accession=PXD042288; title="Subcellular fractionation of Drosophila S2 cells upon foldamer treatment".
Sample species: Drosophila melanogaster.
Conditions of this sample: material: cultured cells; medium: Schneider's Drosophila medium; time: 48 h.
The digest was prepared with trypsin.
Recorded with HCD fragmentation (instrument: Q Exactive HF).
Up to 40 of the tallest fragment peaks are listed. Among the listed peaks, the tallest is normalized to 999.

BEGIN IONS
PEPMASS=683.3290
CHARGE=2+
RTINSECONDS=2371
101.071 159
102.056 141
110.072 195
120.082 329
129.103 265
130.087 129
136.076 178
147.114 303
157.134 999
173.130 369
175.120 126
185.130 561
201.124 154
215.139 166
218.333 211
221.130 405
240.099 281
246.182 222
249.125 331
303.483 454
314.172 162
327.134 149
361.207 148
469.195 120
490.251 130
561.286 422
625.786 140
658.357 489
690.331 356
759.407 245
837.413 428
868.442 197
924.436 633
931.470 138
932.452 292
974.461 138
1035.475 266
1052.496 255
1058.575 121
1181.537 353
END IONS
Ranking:
1. ALEQSFEAEDVK | near certain, 99%
PTMs: none | Formula: C59H92N14O23 | Mass error: -1.8 ppm | Cleavages seen: 10 of 11
Peak labels:
101.071: Q immonium
102.056: E immonium
120.082: F immonium
129.103: y1-H2O
130.087: y1-NH3
147.114: y1
157.134: a2
185.130: b2
246.182: y2
314.172: b3
361.207: y3
490.251: y4
561.286: y5
690.331: y6
837.413: y7
924.436: y8
1035.475: y9-NH3
1052.496: y9
1181.537: y10